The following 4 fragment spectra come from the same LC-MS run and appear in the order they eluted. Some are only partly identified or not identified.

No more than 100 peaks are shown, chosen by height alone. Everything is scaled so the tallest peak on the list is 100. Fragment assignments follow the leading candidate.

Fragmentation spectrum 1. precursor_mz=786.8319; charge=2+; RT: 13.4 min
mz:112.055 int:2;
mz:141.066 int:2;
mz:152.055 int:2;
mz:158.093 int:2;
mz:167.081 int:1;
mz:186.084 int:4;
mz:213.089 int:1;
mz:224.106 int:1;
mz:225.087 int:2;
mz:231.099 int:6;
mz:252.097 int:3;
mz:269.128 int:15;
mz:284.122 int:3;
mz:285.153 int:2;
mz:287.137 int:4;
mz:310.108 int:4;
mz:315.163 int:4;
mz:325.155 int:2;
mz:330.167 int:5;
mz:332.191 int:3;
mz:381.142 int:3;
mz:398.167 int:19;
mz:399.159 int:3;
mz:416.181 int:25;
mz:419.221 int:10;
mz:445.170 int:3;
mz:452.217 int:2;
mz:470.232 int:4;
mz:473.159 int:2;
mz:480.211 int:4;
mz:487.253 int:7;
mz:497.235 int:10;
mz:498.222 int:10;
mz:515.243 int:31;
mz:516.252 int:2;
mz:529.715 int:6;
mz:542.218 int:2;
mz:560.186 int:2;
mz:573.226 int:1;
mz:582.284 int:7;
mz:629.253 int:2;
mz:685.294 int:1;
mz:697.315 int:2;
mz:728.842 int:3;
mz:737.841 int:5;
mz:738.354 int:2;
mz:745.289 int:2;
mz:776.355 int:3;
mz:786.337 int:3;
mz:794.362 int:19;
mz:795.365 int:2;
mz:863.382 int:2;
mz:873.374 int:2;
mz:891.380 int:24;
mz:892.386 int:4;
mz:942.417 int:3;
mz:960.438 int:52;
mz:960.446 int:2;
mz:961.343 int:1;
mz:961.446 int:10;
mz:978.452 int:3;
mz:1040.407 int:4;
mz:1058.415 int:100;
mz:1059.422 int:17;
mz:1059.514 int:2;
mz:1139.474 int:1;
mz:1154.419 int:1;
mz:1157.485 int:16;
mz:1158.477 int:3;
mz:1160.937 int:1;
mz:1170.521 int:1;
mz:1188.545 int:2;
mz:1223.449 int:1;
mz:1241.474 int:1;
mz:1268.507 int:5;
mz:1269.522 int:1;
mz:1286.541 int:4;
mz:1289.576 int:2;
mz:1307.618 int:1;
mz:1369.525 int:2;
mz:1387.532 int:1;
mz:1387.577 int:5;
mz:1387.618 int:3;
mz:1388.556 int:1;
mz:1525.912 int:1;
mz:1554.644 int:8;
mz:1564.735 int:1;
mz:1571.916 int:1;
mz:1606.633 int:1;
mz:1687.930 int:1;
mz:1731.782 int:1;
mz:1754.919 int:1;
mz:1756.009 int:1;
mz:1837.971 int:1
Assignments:
ion	m/z
a2	158.093
b2	186.084
int(TE)	231.099
b3-H2O	269.128
b3	287.137
y3-NH3	315.163
int(TEV)	330.167
y3	332.191
b4-H2O	398.167
b4	416.181
y4	419.221
b5-H2O	497.235
b5-NH3	498.222
b5	515.243
y9++	529.715
y5	582.284
y12-H2O++	685.294
y6	697.315
parent-H3PO4++	737.841
y7-H2O	776.355
y7	794.362
y7 13C	795.365
y8-H3PO4	863.382
y9-H3PO4	960.446
y9-H2O	1040.407
y9	1058.415
y9 13C	1059.422
y10-H3PO4	1059.514
y10-H2O	1139.474
b10	1154.419
y10	1157.485
y11-H3PO4	1188.545
b11-H2O	1223.449
b11	1241.474
y11-H2O	1268.507
y11	1286.541
y12-H3PO4	1289.576
b12	1369.525
y12	1387.577
Rank 1: NATEVPS[+79.9663]PDYSQGK [0.99]

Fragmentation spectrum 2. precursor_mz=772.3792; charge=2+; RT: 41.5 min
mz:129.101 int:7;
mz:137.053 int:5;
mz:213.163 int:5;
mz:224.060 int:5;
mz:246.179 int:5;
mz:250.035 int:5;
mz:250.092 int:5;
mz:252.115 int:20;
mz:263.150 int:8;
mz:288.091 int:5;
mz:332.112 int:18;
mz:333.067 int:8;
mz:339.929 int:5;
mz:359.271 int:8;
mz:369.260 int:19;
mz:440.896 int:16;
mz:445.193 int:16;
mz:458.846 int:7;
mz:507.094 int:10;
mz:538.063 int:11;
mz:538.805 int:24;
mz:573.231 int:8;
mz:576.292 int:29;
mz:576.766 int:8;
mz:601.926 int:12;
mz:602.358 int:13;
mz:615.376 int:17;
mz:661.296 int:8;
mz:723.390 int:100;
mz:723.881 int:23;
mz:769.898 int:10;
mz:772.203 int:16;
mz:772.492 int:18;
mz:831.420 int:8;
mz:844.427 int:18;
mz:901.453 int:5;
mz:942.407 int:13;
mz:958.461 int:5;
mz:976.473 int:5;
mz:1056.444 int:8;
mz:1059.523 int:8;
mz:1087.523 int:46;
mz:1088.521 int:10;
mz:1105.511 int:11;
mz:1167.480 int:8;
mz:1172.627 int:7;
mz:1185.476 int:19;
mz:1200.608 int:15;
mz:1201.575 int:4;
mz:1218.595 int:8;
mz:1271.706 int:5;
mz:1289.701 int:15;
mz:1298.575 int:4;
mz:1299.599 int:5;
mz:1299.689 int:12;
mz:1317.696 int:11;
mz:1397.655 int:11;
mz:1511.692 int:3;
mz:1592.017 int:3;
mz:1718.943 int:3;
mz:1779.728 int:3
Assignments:
ion	m/z
y1-H2O	129.101
y2	246.179
y3	359.271
b3	369.260
y6	602.358
parent-H3PO4++	723.390
y8	831.420
b7-H3PO4	844.427
b8-H3PO4	901.453
b7	942.407
b9-H3PO4	958.461
b9	1056.444
b10-H3PO4	1087.523
b10-H3PO4 13C	1088.521
b10-H2O	1167.480
b10	1185.476
b11-H3PO4	1200.608
b11	1298.575
b12-H3PO4	1299.689
b12	1397.655
Rank 1: RLVYT[+79.9663]NDGGEIVK [0.99]

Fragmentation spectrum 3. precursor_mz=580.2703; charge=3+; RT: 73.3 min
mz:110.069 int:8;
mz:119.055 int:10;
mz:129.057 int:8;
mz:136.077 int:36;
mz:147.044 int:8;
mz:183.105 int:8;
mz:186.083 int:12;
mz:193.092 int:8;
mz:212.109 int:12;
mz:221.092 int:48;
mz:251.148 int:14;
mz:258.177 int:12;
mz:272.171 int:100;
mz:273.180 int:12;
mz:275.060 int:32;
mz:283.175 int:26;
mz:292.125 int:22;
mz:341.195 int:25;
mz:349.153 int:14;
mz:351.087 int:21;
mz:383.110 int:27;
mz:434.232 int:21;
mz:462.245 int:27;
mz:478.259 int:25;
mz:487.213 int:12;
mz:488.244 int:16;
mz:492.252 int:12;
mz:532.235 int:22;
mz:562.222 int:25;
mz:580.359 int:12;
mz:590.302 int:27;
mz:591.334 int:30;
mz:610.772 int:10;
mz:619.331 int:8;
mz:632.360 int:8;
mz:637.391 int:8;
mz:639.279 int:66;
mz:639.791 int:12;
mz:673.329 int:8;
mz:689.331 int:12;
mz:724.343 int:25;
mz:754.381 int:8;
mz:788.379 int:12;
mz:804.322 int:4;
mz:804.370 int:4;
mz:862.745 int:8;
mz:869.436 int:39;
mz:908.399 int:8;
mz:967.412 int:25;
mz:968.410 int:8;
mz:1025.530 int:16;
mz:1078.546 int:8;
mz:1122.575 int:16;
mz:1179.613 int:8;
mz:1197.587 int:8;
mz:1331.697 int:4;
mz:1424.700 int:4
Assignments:
ion	m/z
immonium H	110.069
immonium Y	136.077
b2	221.092
int(IH)	251.148
y2	272.171
b3	292.125
y3-H3PO4	341.195
b4	349.153
y4-H3PO4	478.259
y11-H3PO4++	590.302
y5-H3PO4	591.334
y10++	610.772
y11++	639.279
b8	673.329
y13++	724.343
b9-H2O	754.381
y15++	788.379
y7-H3PO4	869.436
y7	967.412
y7 13C	968.410
y9-H3PO4	1025.530
y10-H3PO4	1122.575
y11-H3PO4	1179.613
Rank 1: YGAGIGPGVYDIHS[+79.9663]PR [0.99]

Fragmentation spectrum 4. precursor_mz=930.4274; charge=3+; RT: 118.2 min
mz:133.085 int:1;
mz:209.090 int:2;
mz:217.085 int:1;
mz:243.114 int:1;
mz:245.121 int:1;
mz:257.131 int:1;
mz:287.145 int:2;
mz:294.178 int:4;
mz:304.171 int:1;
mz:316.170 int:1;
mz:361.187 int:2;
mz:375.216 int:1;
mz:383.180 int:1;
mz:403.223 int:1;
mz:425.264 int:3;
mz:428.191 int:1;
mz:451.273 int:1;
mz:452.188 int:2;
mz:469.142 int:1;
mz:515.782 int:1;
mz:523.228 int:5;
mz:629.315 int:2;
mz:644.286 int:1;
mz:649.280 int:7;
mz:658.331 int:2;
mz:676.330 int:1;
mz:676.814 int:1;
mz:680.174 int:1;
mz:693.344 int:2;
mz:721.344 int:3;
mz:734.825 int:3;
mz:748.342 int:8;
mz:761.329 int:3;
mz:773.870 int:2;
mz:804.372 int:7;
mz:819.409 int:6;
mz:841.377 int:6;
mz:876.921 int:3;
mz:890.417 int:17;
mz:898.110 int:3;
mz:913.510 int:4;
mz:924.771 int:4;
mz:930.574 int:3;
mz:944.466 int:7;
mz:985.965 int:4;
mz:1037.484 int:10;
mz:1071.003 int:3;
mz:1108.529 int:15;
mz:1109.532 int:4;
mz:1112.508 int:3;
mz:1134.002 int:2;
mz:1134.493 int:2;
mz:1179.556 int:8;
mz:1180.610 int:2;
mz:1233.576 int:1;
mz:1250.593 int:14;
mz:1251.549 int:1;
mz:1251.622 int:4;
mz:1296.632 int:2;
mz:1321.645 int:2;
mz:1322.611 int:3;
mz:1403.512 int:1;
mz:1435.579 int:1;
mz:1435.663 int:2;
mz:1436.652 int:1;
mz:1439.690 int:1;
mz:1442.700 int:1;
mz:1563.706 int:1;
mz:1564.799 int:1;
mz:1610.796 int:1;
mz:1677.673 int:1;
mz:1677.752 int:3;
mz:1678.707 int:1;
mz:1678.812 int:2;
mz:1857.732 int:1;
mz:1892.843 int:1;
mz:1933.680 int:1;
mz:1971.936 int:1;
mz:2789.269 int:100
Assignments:
ion	m/z
int(AAAF)	361.187
b4-H3PO4	425.264
int(NQNA)	428.191
y5	649.280
a6	693.344
b6	721.344
b12++	734.825
y6	748.342
b13-H2O++	761.329
y15-NH3++	773.870
b7-H3PO4	804.372
b15++	841.377
y8	890.417
y18++	944.466
b18++	985.965
y9	1037.484
b20++	1071.003
y10	1108.529
y10 13C	1109.532
b9	1112.508
y21++	1134.002
y11	1179.556
y12-NH3	1233.576
y12	1250.593
y13	1321.645
y14	1435.663
y16	1677.752
parent	2789.269
Rank 1: KRS[+79.9663]APTT[+79.9663]PINQNAAAAFAAVSEEER [0.65]; or KRS[+79.9663]APT[+79.9663]TPINQNAAAAFAAVSEEER [0.20]; or KRSAPT[+79.9663]T[+79.9663]PINQNAAAAFAAVSEEER [0.10]
The doubt is over which residue is modified.

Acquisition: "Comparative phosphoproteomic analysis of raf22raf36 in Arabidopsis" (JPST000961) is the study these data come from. Organism: Arabidopsis thaliana. The study examines how the Raf-like kinases Raf36 and Raf22, which act downstream of SnRK2 kinases, shape abscisic acid (ABA) signalling in Arabidopsis. Phosphoproteomes of wild-type and raf22raf36-1 double mutant plants were compared to find proteins phosphorylated downstream of these kinases. Enzyme: trypsin. Measurements were performed with TripleTOF 5600 as the instrument.